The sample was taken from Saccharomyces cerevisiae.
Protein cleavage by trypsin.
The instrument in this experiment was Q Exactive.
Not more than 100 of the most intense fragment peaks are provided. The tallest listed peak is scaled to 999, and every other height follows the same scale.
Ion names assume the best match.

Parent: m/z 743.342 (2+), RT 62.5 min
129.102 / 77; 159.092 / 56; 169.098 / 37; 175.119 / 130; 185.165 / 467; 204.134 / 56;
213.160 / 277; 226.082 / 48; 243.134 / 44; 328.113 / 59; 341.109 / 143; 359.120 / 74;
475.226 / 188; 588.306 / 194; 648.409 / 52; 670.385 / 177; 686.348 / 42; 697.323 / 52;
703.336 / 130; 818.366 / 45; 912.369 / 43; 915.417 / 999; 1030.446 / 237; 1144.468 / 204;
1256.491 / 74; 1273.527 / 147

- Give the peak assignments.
  m/z 175.119: y(1) +R
m/z 475.226: y(4) +AND
m/z 588.306: y(5) +I
m/z 703.336: y(6) +D
m/z 818.366: y(7) +D
m/z 915.417: y(8) +P
m/z 1030.446: y(9) +D
m/z 1273.527: y(11) +EN
m/z 213.160: b(2) +VL
m/z 1256.491: y(11)-NH3
m/z 185.165: a(2)
m/z 243.134: LE internal
m/z 328.113: DPD internal
m/z 341.109: END-H2O internal
m/z 359.120: END internal

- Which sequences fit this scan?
  VLENDPDDIANDR
Estimated probability: 99%